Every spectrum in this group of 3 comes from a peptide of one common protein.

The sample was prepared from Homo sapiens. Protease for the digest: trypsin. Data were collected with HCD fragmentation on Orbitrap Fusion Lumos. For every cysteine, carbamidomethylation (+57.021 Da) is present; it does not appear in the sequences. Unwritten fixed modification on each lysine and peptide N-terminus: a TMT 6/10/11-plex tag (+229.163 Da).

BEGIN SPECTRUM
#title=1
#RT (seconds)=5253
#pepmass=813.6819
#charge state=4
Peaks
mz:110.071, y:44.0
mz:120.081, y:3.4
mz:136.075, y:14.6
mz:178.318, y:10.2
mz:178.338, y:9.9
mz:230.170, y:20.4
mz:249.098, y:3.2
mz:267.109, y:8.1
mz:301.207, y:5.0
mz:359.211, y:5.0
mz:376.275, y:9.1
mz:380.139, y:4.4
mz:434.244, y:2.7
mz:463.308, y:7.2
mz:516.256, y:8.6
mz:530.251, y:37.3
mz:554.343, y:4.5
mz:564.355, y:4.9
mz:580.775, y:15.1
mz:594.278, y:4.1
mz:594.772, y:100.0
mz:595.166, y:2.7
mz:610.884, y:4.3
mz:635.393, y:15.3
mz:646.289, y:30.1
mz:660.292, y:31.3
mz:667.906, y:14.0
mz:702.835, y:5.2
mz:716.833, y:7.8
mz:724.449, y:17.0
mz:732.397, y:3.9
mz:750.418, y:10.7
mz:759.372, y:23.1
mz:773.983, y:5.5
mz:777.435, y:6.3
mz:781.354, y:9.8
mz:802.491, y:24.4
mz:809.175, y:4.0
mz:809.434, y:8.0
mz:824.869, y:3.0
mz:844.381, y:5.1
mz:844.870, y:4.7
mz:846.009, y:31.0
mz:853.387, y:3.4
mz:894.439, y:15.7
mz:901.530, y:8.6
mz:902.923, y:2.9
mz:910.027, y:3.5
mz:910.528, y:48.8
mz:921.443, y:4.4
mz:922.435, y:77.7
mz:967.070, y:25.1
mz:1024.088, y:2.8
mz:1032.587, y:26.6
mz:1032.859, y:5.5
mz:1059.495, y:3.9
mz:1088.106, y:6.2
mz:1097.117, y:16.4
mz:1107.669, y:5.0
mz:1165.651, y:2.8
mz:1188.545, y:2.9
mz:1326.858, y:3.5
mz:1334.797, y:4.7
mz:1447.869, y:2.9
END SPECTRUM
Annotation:
  110.071 immonium H
  136.075 immonium Y
  230.170 whole tag
  249.098 internal HE-H2O
  267.109 internal HE
  359.211 b1
  376.275 y1
  463.308 y2
  530.251 b7^2
  554.343 y6^2
  564.355 y3
  594.772 b8^2
  610.884 y7^2
  635.393 y4
  646.289 b4
  660.292 b9^2
  667.906 y8^2
  716.833 b10^2
  724.449 y9^2
  750.418 y5
  759.372 b5
  773.983 y10^2
  777.435 y17^3
  781.354 b11^2
  802.491 y11^2
  809.175 p-H2O^4
  809.434 p-NH3^4
  824.869 b12^2
  844.381 b13-H2O^2
  844.870 b13-NH3^2
  846.009 y12^2
  853.387 b13^2
  894.439 a6
  901.530 y13-H2O^2
  902.923 b14^2
  910.528 y13^2
  922.435 b6
  967.070 y14^2
  1024.088 y15-NH3^2
  1032.587 y15^2
  1059.495 b7
  1088.106 y16-H2O^2
  1097.117 y16^2
  1107.669 y6
  1165.651 y17^2
  1188.545 b8
  1334.797 y8
Interpretation: EGN[+0.9840]DLYHEMIESGVINLKDATSK
Probability correct: 0.95

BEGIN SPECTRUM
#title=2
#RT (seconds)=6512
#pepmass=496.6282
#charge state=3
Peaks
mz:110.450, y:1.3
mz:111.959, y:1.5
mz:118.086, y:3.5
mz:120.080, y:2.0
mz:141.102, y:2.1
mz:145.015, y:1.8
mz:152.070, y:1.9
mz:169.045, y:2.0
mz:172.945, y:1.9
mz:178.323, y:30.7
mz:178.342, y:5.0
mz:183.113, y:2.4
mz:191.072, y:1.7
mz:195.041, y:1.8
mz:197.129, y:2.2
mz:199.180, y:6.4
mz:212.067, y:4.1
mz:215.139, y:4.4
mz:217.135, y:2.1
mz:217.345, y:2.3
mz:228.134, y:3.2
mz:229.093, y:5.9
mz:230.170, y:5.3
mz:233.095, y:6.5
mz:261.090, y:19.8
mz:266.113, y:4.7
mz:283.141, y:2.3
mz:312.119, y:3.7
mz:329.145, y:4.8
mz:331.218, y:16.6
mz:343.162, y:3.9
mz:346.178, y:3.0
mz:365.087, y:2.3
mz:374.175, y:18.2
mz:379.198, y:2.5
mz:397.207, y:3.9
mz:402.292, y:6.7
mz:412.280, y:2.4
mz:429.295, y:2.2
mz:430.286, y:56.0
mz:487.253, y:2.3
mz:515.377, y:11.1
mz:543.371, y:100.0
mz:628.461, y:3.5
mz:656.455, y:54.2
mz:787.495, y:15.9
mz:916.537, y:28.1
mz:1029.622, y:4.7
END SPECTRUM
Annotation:
  118.086 y1
  228.134 internal IN
  229.093 internal NN
  230.170 whole tag
  233.095 internal ME-CO
  261.090 internal ME
  329.145 y3-NH3
  331.218 b1
  374.175 internal IME
  402.292 a2
  412.280 b2-H2O
  430.286 b2
  515.377 a3
  543.371 b3
  628.461 a4
  656.455 b4
  787.495 b5
  916.537 b6
  1029.622 b7
Interpretation: TVLIMELINNV
Probability correct: 0.99

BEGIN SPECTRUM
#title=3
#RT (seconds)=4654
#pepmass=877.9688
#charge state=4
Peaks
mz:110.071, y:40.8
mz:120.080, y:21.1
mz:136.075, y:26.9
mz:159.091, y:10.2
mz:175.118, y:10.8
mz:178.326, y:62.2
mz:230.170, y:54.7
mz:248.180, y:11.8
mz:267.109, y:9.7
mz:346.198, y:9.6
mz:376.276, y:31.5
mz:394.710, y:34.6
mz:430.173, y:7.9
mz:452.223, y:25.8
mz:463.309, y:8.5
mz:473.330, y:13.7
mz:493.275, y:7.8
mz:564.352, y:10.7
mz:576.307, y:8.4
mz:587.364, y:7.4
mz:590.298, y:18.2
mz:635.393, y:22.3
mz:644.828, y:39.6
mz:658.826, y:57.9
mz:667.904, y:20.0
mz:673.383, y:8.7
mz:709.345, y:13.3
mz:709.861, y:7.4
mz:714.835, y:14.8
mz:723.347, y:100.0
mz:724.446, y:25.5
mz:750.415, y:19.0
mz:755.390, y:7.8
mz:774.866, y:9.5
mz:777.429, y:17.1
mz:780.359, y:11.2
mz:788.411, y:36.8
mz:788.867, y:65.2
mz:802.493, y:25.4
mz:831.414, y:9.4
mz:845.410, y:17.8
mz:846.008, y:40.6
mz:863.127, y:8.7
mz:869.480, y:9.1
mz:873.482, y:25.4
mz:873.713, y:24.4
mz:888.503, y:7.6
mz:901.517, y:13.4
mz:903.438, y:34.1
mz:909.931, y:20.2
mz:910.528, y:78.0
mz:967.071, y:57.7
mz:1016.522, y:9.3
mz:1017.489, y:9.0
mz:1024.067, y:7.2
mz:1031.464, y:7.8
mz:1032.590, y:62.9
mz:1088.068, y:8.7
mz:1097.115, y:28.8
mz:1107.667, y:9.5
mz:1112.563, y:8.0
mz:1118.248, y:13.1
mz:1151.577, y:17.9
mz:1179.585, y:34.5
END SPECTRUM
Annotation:
  110.071 immonium H
  136.075 immonium Y
  230.170 whole tag
  267.109 internal HE
  376.276 y1
  394.710 b5^2
  430.173 internal YHE
  452.223 b6^2
  463.309 y2
  564.352 y3
  590.298 b8^2
  635.393 y4
  658.826 b9^2
  667.904 y8^2
  673.383 b4
  714.835 b10-NH3^2
  723.347 b10^2
  724.446 y9^2
  750.415 y5
  777.429 y17^3
  780.359 b11-NH3^2
  788.411 b5
  788.867 b11^2
  802.493 y11^2
  845.410 b12^2
  846.008 y12^2
  869.480 y19^3
  873.713 p-NH3^4
  901.517 y13-H2O^2
  903.438 b6
  909.931 b13^2
  910.528 y13^2
  967.071 y14^2
  1016.522 b7
  1032.590 y15^2
  1097.115 y16^2
  1179.585 b8
Interpretation: TREGN[+0.9840]DLYHEMIESGVINLKDATSK
Probability correct: 0.85
Other contenders: TR[+0.9840]EGNDLYHEMIESGVINLKDATSK (confidence 0.15)
The peaks do not settle the modification site.

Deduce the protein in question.
ATP synthase F(1) complex subunit beta, mitochondrial (ATP5F1B, P06576).

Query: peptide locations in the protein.
TVLIMELINNV (213-223), TREGNDLYHEMIESGVINLKDATSK (240-264), EGNDLYHEMIESGVINLKDATSK (242-264).

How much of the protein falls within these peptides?
Of 529 residues, they cover 36 (7%).